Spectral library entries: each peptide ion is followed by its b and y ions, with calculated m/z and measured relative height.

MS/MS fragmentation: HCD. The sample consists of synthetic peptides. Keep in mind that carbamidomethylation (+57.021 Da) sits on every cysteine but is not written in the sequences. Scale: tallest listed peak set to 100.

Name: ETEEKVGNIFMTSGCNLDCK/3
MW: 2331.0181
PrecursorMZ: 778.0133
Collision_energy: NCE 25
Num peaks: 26
147.113 23 y1
231.098 16 b2
307.143 38 y2
422.170 26 y3
477.194 7 y8²⁺
500.751 20 b9²⁺
527.718 27 y9²⁺
535.254 8 y4
574.285 28 b10²⁺
593.238 14 y10²⁺
649.297 12 y5
690.329 10 b12²⁺
716.346 15 b6
723.315 8 y12²⁺
773.368 16 b7
809.328 22 y6
866.349 85 y7
887.411 19 b8
953.382 85 y8
1000.495 46 b9
1054.429 100 y9
1147.563 14 b10
1185.470 51 y10
1278.604 10 b11
1332.538 13 y11
1379.651 7 b12

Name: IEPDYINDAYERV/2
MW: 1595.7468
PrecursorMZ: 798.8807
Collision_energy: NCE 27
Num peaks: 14
243.134 13 b2
274.187 3 y2
403.230 2 y3
566.293 4 y4
618.277 1 b5
637.330 6 y5
677.817 100 y11²⁺
742.339 1 y12²⁺
752.357 4 y6
866.400 16 y7
979.484 8 y8
1142.548 7 y9
1257.575 3 y10
1354.627 14 y11

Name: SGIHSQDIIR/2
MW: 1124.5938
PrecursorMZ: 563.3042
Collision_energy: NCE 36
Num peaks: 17
145.061 2 b2
175.119 20 y1
288.203 5 y2
395.204 12 b4
401.287 25 y3
434.735 55 y7²⁺
482.236 3 b5
491.277 2 y8²⁺
516.314 8 y4
519.788 3 y9²⁺
610.294 2 b6
644.373 21 y5
725.321 9 b7
731.405 100 y6
838.405 4 b8
868.464 42 y7
981.548 1 y8

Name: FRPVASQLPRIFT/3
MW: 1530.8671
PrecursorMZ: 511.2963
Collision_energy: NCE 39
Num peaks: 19
120.066 13 y1
267.134 2 y2
286.171 7 b5²⁺
304.177 17 b2
317.190 3 y5²⁺
329.687 5 b6²⁺
500.298 20 b4
536.319 4 y4
571.335 29 b5
576.835 18 b10²⁺
633.372 100 y5
658.367 13 b6
692.907 7 y12²⁺
706.912 1 b12²⁺
746.456 14 y6
786.426 32 b7
874.515 3 y7
899.510 3 b8
961.547 2 y8

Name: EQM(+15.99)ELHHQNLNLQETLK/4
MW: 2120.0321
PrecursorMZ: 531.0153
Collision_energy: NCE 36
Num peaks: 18
147.113 94 y1
258.108 26 b2
260.197 53 y2
361.245 57 y3
366.219 8 y6²⁺
405.144 4 b3
461.198 4 b7²⁺
490.287 100 y4
525.227 13 b8²⁺
582.249 62 b9²⁺
618.346 75 y5
638.791 25 b10²⁺
695.812 30 b11²⁺
731.430 47 y6
752.354 13 b12²⁺
784.329 6 b6
845.473 21 y7
921.388 4 b7

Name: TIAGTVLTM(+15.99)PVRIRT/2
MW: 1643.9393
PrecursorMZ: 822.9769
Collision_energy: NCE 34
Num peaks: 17
215.139 89 b2
276.167 7 y2
286.176 25 b3
343.198 18 b4
389.251 11 y3
444.245 18 b5
543.314 21 b6
551.824 7 y9²⁺
656.398 7 b7
680.392 7 y12²⁺
715.911 14 y13²⁺
741.473 21 y6
757.445 7 b8
763.448 14 b14²⁺
772.453 100 y14²⁺
888.508 4 y7
1102.640 4 y9

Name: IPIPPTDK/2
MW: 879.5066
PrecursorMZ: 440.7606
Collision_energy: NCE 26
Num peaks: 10
147.113 2 y1
211.144 42 b2
279.150 11 y5²⁺
324.228 5 b3
335.692 1 y6²⁺
384.219 59 y7²⁺
460.240 4 y4
557.293 100 y5
670.377 15 y6
767.430 17 y7

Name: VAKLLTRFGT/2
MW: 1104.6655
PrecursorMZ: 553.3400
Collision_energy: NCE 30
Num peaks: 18
120.066 17 y1
171.113 15 b2
299.208 17 b3
324.155 2 y3
391.766 2 b7²⁺
412.292 41 b4
465.300 4 b8²⁺
468.287 100 y8²⁺
480.257 11 y4
493.811 4 b9²⁺
503.806 48 y9²⁺
525.376 11 b5
581.304 46 y5
694.388 100 y6
782.525 2 b7
807.472 96 y7
935.567 17 y8
1006.604 4 y9

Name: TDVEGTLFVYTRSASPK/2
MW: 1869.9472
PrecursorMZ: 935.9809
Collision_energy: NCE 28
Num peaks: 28
147.113 6 y1
217.082 22 b2
244.166 100 y2
316.150 24 b3
445.193 18 b4
489.267 8 y5
502.214 6 b5
603.262 18 b6
634.854 3 y11²⁺
645.368 12 y6
685.377 9 y12²⁺
713.888 37 y13²⁺
716.346 17 b7
746.416 26 y7
778.409 24 y14²⁺
827.944 78 y15²⁺
863.415 13 b8
885.457 3 y16²⁺
909.479 76 y8
962.483 7 b9
1008.547 50 y9
1155.616 64 y10
1268.700 21 y11
1369.747 8 y12
1426.769 16 y13
1540.764 6 b14
1555.812 6 y14
1627.796 18 b15

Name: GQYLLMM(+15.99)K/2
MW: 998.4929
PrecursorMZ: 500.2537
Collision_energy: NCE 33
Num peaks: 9
147.113 35 y1
186.087 100 b2
294.148 43 y2
349.151 21 b3
425.189 42 y3
462.235 1 b4
538.273 42 y4
651.357 29 y5
814.420 32 y6

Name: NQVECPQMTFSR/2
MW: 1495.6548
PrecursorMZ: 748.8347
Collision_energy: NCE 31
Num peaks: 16
175.119 14 y1
243.109 100 b2
262.151 6 y2
342.177 35 b3
409.219 8 y3
433.713 6 y7²⁺
471.220 8 b4
510.267 14 y4
513.728 4 y8²⁺
631.250 2 b5
641.308 12 y5
769.366 5 y6
866.419 90 y7
1026.450 60 y8
1155.492 86 y9
1254.561 61 y10

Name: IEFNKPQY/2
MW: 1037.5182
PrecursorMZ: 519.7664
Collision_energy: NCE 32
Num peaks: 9
182.081 9 y1
243.134 53 b2
310.140 6 y2
407.193 100 y3
535.287 25 y4
649.330 19 y5
796.399 60 y6
857.452 3 b7
925.441 30 y7